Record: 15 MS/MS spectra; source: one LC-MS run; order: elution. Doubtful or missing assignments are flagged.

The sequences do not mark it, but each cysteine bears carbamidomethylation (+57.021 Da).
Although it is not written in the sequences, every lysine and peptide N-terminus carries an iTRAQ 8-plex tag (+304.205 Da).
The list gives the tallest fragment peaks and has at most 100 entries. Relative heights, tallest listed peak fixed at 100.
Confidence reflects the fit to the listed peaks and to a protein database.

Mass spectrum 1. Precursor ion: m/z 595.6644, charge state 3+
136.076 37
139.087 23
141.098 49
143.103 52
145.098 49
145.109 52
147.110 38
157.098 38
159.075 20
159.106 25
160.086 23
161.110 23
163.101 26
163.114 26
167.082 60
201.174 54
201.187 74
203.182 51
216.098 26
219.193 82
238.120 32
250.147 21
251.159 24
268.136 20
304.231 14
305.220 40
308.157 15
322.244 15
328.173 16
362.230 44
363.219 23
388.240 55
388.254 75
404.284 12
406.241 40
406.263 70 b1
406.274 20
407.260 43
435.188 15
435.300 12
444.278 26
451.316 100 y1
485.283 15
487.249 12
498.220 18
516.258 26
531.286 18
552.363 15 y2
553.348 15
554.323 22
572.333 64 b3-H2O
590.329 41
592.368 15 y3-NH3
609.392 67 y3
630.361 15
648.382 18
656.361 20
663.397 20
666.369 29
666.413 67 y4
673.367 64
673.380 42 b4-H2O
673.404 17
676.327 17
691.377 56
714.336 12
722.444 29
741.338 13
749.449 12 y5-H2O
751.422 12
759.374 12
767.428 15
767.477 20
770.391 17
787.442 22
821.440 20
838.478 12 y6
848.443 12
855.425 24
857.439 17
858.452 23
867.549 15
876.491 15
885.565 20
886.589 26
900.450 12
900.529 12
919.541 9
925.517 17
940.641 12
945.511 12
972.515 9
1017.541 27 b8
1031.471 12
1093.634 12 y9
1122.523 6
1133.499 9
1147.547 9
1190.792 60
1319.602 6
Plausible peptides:
* TPSTPSAATGGTK picked at isotope +1 - 99%
Monoisotopic mass: 1782.9937 Da
Matched intensity: 18%
From protein: RRM domain-containing protein (Ahy_A03g016500, A0A445E3H0)
Residues: 433-445
Order not shown by the fragments: P2-T4, P5-A7

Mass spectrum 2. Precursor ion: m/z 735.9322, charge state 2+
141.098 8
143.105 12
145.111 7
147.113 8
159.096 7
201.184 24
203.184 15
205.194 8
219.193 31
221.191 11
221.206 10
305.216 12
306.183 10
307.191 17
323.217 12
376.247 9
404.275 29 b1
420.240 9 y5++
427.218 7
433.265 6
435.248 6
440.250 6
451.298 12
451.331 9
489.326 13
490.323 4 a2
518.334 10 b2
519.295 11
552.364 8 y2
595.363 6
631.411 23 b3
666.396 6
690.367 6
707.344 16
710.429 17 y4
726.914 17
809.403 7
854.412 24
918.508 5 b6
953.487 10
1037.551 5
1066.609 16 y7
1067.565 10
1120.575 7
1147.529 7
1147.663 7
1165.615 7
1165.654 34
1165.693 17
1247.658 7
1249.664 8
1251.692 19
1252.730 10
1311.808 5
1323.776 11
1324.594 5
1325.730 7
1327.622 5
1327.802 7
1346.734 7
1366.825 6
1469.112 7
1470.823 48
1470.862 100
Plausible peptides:
* VNIEGTTK picked at isotope +1 - 45%

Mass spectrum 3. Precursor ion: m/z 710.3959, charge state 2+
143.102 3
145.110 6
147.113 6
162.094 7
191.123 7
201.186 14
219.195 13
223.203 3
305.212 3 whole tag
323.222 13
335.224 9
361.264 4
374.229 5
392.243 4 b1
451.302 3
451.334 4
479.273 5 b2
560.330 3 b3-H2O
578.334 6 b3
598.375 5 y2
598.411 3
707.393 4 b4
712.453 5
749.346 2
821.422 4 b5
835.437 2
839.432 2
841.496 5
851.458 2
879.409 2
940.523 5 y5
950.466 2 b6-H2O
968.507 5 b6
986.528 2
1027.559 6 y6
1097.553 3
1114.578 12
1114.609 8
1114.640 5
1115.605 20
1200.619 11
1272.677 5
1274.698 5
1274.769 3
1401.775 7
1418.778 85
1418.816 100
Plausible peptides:
* SSVENFK picked at isotope +1 - 90%
Monoisotopic mass: 1417.8027 Da
Matched intensity: 12%
Order not shown by the fragments: none

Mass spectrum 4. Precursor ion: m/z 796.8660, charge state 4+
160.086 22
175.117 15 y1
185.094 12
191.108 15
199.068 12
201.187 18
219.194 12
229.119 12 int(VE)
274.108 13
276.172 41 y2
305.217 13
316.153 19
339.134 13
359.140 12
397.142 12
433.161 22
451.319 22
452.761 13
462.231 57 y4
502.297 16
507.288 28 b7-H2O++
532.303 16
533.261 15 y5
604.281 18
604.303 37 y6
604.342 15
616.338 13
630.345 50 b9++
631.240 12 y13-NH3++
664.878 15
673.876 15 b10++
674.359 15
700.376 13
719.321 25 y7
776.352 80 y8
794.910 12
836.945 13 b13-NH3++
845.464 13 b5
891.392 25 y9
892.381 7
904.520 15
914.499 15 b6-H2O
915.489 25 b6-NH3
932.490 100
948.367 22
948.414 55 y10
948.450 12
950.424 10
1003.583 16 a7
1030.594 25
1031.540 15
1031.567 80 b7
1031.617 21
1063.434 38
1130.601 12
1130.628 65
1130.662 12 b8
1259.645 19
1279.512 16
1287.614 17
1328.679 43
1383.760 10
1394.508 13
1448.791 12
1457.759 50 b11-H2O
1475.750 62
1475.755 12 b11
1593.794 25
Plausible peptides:
* RAPSESVVESELTTDDTNGN[+0.9840]GDAAGETR picked at isotope +1 - 75%
* RAPSESVVESELTTDDTN[+0.9840]GNGDAAGETR picked at isotope +1 - 10%
* RAPSESVVESELTTDDTNGNGDAAGETR picked at isotope +2 - 5%
The 1 Da shift has two readings: isotope or deamidation.
From protein: Ribonuclease (Ahy_A08g041069, A0A445C1J4)
Residues: 227-254

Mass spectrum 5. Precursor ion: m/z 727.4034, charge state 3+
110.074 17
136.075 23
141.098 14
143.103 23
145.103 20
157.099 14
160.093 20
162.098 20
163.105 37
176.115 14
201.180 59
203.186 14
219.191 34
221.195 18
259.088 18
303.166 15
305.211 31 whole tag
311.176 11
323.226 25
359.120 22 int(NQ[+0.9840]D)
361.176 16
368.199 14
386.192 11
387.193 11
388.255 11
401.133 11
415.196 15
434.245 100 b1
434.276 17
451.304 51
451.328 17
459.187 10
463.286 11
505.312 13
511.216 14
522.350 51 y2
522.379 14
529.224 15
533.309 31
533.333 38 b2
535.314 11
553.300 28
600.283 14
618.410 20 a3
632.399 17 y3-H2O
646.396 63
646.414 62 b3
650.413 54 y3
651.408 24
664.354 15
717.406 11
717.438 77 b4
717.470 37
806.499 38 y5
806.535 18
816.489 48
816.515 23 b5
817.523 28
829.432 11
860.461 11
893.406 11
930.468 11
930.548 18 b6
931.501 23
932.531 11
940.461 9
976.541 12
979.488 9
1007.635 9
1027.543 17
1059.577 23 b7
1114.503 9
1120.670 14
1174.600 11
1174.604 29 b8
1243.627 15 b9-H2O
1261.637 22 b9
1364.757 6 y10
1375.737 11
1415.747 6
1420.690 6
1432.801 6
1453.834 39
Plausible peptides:
* EVIAVNQ[+0.9840]DSLGVQAK - 85%
* EVIAVN[+0.9840]QDSLGVQAK - 10%
The site of the modification is ambiguous.
Monoisotopic mass: 2179.2310 Da
Precursor mass error: -19.5 ppm
Matched intensity: 35%
Order not shown by the fragments: G11-V12, A14-K15

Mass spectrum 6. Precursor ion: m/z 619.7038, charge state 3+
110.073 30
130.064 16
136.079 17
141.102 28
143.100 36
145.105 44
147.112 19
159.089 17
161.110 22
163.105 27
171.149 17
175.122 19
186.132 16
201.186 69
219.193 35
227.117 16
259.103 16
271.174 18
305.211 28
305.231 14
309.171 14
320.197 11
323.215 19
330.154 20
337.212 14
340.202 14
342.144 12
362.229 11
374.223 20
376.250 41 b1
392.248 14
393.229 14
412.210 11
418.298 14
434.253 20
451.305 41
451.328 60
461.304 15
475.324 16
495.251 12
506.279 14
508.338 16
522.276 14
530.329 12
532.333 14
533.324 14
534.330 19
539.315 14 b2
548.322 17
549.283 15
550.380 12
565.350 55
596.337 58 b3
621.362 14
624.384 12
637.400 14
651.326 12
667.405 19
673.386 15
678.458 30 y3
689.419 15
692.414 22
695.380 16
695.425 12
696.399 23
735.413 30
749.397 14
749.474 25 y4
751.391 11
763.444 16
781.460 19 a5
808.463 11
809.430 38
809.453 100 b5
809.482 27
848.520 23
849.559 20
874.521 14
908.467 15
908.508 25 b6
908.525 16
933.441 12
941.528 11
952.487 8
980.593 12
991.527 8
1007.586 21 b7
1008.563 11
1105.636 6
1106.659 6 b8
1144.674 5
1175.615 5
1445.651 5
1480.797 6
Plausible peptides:
* AYGVNVVVAINK picked at isotope +2 - 98%
Monoisotopic mass: 1854.1188 Da
Matched intensity: 18%
Order not shown by the fragments: V4-N5, I10-K12

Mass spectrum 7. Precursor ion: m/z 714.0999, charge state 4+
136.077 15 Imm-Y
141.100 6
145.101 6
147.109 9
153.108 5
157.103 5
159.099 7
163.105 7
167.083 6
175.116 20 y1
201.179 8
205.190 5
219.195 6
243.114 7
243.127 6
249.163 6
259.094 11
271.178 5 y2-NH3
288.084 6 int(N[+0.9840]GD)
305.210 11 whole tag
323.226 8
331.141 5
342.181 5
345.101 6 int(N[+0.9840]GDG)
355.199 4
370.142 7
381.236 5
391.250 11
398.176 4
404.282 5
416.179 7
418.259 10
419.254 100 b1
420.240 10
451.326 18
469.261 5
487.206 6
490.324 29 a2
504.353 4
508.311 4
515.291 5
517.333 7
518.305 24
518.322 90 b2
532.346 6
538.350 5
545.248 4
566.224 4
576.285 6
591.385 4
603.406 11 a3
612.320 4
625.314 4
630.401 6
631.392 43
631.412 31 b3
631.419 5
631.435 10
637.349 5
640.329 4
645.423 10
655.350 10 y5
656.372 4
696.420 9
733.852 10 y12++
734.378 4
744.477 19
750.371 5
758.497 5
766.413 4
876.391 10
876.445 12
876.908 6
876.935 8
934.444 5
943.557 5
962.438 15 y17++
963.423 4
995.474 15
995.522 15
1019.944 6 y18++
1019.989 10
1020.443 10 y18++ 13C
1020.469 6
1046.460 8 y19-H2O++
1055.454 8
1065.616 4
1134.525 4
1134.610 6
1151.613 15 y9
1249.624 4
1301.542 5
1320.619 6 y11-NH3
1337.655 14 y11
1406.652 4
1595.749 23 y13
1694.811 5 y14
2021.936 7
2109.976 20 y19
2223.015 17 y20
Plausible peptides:
* NVIIAN[+0.9840]GDGVEEADRPNEGFYIR - 90%
Monoisotopic mass: 2852.4248 Da
Precursor mass error: -19.0 ppm
Matched intensity: 46%
Order not shown by the fragments: G7-G9, A13-D14, R15-E18, G19-I22

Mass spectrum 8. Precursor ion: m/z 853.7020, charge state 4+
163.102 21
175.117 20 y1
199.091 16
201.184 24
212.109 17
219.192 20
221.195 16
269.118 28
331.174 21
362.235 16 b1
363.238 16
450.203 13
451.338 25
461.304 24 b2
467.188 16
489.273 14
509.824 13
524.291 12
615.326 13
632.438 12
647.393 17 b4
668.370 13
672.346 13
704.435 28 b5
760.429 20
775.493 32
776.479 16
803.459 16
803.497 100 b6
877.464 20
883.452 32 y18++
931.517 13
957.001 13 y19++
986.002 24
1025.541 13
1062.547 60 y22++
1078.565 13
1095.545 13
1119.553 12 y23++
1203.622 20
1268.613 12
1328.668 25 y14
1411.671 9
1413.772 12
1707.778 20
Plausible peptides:
* GVVSGVPGNTNPGGFPIARPGTGGLMPGMPGTR picked at isotope +2 - 70%
* GVVSGVPGNTN[+0.9840]PGGFPIARPGTGGLMPGMPGTR picked at isotope +1 - 10%
* GVVSGVPGN[+0.9840]TNPGGFPIARPGTGGLMPGMPGTR picked at isotope +1 - 5%
The 1 Da shift has two readings: isotope or deamidation.

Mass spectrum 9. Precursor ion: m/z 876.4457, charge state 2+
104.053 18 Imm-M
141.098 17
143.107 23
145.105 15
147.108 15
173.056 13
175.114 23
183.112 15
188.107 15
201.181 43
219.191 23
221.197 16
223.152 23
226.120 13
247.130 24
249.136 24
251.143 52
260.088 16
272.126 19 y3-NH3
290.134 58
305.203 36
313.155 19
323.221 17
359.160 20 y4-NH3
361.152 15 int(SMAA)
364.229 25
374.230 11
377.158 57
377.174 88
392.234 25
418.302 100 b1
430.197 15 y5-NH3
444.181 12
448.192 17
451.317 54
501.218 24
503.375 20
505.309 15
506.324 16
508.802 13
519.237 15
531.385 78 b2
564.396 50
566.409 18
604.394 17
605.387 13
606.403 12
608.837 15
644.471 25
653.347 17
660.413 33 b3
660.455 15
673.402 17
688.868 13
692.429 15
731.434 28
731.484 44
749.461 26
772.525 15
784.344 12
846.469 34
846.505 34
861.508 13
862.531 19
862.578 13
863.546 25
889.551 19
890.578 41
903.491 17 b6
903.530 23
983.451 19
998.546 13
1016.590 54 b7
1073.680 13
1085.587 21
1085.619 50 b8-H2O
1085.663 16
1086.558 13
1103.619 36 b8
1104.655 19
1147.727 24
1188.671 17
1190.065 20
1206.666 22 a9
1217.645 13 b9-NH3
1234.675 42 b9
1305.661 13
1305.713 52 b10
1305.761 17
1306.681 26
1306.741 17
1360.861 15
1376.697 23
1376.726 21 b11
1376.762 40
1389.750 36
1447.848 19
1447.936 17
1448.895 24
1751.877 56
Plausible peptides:
* LIEAN[+0.9840]GLSMAASNGV - 95%
Monoisotopic mass: 1750.9078 Da
Precursor mass error: -17.7 ppm
Matched intensity: 24%
From protein: Cytosolic Fe-S cluster assembly factor NBP35 (NBP35, A0A445C0T1)
Residues: 341-355
Order not shown by the fragments: A4-G6, S12-V15

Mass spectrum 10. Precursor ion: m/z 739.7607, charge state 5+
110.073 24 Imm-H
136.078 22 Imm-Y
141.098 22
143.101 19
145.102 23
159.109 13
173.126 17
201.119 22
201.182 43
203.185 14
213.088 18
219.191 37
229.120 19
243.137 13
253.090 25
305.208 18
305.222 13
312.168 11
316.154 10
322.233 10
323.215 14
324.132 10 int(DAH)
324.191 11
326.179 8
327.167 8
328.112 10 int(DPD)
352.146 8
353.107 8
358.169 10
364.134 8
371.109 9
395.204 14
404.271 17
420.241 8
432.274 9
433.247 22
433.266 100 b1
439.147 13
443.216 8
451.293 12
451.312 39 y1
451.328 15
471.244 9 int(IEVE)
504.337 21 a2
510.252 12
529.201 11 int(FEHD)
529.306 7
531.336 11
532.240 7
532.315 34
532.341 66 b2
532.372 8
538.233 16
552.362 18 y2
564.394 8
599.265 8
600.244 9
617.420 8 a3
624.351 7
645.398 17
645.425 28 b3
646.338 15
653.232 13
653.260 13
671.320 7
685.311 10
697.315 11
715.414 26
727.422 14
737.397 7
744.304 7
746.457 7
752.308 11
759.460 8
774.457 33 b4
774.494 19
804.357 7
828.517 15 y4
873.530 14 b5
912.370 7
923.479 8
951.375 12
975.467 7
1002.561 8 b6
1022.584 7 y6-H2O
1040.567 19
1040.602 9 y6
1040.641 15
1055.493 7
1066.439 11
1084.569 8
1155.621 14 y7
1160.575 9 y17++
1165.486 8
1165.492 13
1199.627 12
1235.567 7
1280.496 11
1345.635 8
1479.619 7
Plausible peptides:
* QVIEVEGDSLDVDAHDVFEHDPDLYTK picked at isotope +1 - 90%
Monoisotopic mass: 3692.8307 Da
Matched intensity: 32%
Order not shown by the fragments: G7-L10, D11-H20, P22-D23, L24-Y25

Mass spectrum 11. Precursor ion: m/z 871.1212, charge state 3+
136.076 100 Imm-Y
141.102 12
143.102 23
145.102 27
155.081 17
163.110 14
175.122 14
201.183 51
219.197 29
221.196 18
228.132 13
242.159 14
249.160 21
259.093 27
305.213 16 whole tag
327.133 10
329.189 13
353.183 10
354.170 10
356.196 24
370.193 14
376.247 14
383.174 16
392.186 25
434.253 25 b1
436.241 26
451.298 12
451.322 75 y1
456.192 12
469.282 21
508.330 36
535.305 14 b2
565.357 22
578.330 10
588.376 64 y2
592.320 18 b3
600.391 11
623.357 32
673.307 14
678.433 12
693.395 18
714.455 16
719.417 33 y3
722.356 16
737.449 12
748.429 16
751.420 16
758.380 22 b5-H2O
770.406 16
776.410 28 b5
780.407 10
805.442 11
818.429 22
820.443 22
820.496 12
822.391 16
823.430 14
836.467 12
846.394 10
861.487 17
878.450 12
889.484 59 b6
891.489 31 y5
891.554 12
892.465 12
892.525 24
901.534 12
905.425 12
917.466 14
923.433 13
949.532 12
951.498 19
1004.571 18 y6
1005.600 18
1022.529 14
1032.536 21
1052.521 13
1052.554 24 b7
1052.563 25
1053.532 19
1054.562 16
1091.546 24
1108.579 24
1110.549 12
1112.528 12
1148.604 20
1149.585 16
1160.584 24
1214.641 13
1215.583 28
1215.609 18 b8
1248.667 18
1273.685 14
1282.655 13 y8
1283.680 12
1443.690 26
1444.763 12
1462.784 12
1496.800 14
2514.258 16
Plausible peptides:
* ETGPSLYYIDYIATMHK picked at isotope +1 - 99%
Monoisotopic mass: 2609.3661 Da
Matched intensity: 28%
Order not shown by the fragments: P4-S5, D10-Y11, A13-T14

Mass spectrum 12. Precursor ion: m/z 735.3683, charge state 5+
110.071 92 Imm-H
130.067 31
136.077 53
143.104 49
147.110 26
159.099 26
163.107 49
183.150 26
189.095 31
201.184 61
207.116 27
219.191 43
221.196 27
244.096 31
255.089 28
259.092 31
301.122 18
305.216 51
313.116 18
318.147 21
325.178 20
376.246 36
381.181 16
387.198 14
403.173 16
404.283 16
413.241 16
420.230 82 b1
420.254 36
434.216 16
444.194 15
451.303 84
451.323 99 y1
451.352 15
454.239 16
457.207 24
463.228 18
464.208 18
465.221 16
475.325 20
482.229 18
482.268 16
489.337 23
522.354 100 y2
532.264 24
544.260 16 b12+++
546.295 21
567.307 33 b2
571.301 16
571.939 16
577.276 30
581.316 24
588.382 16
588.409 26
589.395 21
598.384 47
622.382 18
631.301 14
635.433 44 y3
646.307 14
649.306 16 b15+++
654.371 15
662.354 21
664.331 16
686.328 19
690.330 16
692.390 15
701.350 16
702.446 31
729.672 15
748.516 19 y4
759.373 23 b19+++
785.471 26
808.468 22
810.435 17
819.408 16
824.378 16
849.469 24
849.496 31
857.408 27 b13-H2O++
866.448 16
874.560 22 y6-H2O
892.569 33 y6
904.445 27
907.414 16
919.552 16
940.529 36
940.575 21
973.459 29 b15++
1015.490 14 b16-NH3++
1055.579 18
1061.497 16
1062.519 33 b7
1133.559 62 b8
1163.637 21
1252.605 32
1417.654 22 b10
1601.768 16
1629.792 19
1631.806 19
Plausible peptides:
* N[+0.9840]FHGSVDAFHVNTVDTTGAGDSFVGSLLAK - 90%
Monoisotopic mass: 3671.8681 Da
Precursor mass error: -17.1 ppm
Matched intensity: 28%
Order not shown by the fragments: H3-D7, F9-H10, V11-N12, T13-D15, T16-A19, G20-V24, G25-S26

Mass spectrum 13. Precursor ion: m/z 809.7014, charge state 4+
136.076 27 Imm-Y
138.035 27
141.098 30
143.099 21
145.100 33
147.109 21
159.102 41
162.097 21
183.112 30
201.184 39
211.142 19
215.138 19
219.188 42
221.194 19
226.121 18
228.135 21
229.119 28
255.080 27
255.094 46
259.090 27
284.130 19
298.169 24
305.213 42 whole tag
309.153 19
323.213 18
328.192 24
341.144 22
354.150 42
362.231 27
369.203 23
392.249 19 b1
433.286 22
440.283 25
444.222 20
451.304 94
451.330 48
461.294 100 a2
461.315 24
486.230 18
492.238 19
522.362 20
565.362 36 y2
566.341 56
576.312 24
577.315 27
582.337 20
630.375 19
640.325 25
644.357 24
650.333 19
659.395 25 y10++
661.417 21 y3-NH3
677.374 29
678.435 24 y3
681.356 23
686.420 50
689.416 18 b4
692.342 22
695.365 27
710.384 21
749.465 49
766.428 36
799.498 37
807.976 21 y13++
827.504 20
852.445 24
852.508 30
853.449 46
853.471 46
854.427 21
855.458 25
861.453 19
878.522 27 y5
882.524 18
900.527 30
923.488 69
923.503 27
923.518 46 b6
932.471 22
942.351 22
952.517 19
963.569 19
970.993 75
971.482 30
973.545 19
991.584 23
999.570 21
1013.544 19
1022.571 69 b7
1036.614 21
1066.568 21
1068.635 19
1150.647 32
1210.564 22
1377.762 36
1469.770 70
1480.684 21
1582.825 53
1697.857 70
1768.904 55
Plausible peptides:
* SPSLYAVELINEPLSPGATLEALNK picked at isotope +1 - 75%
* SPSLYAVELIN[+0.9840]EPLSPGATLEALNK - 15%
The 1 Da shift has two readings: isotope or deamidation.
From protein: Uncharacterized protein (Ahy_A07g036323, A0A445CFV6)
Residues: 332-356

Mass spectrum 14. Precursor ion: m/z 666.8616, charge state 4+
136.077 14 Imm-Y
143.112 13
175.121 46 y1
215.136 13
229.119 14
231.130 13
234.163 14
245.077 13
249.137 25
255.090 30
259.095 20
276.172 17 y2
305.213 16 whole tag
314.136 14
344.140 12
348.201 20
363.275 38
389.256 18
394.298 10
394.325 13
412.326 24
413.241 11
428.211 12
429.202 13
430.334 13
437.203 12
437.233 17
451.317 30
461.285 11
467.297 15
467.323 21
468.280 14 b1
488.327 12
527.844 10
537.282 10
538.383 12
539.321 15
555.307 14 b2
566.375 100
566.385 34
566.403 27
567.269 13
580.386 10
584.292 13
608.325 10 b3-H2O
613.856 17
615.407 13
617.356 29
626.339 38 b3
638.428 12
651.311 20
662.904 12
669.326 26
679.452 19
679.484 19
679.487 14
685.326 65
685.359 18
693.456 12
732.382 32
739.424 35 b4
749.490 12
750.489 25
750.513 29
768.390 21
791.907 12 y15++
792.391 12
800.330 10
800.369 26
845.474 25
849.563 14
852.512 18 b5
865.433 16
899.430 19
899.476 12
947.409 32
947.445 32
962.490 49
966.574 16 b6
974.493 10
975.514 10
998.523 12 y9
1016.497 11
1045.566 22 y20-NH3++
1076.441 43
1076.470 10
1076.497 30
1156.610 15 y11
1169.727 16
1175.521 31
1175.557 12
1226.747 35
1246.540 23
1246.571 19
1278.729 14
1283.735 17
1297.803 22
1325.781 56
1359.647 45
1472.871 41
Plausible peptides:
* YSAILNIPSELSAVMAANHVTR picked at isotope +3 - 80%

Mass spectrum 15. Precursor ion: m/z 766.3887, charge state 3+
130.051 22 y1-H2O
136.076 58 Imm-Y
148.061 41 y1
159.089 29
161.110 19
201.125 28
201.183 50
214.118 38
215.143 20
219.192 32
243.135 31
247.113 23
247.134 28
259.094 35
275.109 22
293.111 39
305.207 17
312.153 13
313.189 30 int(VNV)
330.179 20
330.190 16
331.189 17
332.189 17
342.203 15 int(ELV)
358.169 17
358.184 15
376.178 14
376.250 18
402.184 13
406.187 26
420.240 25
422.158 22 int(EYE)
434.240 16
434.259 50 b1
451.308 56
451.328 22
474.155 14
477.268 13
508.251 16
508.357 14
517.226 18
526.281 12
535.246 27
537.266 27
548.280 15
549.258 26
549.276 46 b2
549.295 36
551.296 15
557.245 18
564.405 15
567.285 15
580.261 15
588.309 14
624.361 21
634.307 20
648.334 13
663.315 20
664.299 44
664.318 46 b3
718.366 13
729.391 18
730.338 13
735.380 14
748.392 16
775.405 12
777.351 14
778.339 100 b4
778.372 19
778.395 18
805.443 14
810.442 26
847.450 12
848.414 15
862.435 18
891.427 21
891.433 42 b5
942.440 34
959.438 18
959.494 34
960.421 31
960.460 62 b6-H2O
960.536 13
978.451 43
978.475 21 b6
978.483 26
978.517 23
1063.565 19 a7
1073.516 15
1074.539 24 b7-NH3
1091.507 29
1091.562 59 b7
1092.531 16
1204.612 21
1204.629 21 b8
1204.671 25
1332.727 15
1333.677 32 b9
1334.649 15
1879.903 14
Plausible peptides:
* EDN[+0.9840]NLSLIEYELVNVVE - 85%
* EDNN[+0.9840]LSLIEYELVNVVE - 15%
The site of the modification is ambiguous.
Monoisotopic mass: 2296.1629 Da
Precursor mass error: -8.1 ppm
Matched intensity: 29%
From protein: Single-stranded DNA binding protein Ssb-like OB fold domain-containing protein (Ahy_A03g011090, A0A445DPJ7)
Residues: 120-136
Order not shown by the fragments: Y10-V16

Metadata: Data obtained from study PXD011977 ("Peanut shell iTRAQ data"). Species of origin: Arachis hypogaea. Proteomic identification and quantitation of peanut shells under different treatment conditions. Samples were iTRAQ-labelled, pooled into two multiplexed sets, and each set was separated into high-pH reversed-phase fractions analysed by LC-MS/MS. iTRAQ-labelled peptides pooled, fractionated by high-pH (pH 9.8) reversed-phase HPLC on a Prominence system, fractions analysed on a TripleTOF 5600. The sample: run type: fraction series; material: shell; extract: high-pH reversed-phase peptide fraction; itraq channels: mixed treatment conditions. Protease used: trypsin. Measurements were performed with TripleTOF 5600 as the instrument.